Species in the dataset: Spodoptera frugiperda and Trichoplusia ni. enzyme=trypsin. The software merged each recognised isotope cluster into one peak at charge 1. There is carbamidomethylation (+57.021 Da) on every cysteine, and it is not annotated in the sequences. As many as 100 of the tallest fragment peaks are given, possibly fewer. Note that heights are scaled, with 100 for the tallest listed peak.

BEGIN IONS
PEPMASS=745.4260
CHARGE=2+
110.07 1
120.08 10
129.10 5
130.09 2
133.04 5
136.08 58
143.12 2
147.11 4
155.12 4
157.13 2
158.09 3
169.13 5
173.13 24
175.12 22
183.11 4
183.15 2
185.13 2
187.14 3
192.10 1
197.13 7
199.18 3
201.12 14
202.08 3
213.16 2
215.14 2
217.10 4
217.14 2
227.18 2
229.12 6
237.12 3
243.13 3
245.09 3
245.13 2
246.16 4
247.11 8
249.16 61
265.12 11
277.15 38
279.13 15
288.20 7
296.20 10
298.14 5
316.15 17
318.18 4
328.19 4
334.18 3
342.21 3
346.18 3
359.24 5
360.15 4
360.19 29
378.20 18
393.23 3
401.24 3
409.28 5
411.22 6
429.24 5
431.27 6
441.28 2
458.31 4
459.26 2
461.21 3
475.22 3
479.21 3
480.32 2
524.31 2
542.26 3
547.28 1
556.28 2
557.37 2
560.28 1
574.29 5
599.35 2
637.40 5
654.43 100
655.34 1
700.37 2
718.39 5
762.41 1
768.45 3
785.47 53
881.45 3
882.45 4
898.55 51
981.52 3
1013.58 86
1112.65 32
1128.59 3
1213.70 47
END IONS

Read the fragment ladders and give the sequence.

Precursor m/z 745.4260 at 2+ works out to 1488.837 Da neutral mass.

Beginning at water plus a proton (19.018), read the y ions from the C-terminus:
y1 175.12: +156.10 = R
y2 246.16: +71.04 = A
y3 359.24: +113.08 = L/I
y4 458.31: +99.07 = V
y5 557.37: +99.06 = V
y6 654.43: +97.06 = P
y7 785.47: +131.04 = M
y8 898.55: +113.08 = L/I
y9 1013.58: +115.03 = D
y10 1112.65: +99.07 = V
y11 1213.70: +101.05 = T
The gap from the last y ion to the whole peptide (MH+) is 276.14, which corresponds to a gap consistent with L/I + Y

b series, read from the N-terminus, starting from a proton (1.007):
b2 277.15: +276.14 = a gap consistent with L/I + Y
b3 378.20: +101.05 = T

So far the sequence reads [gap 276.14]TVDLMPVVLAR, with masses in place of the unread parts. Mass does not tell L from I, so L stands for either.

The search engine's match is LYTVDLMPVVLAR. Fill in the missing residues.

- LY: calculated 276.147, observed 276.14
Peptide mass: 1488.837 Da (calculated).

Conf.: 0.99
Peak labels: imm Y at 136.08; int LA-CO at 157.13; y_1-NH3 at 158.09; int PV-CO at 169.13; int TV-CO at 173.13; y_1 at 175.12; int TV-H2O at 183.11; int LA at 185.13; int PV at 197.13; int TV at 201.12; int VL at 213.16; int LM-CO at 217.14; int DL at 229.12; int YT-CO at 237.12; int LM at 245.13; y_2 at 246.16; int YT-H2O at 247.11; a_2 at 249.16; int YT at 265.12; b_2 at 277.15; int PVV at 296.20; int TVD-H2O at 298.14; int TVD at 316.15; y_3-NH3 at 342.21; y_3 at 359.24; b_3-H2O at 360.19; b_3 at 378.20; int PVVL at 409.28; int TVDL at 429.24; y_4-NH3 at 441.28; y_4 at 458.31; b_4-H2O at 459.26; int YTVD at 479.21; int PVVLA at 480.32; y_5 at 557.37; b_5-H2O at 574.29; y_6-NH3 at 637.40; y_6 at 654.43; y_7-NH3 at 768.45; y_7 at 785.47; y_8 at 898.55; y_9 at 1013.58; y_10 at 1112.65; y_11 at 1213.70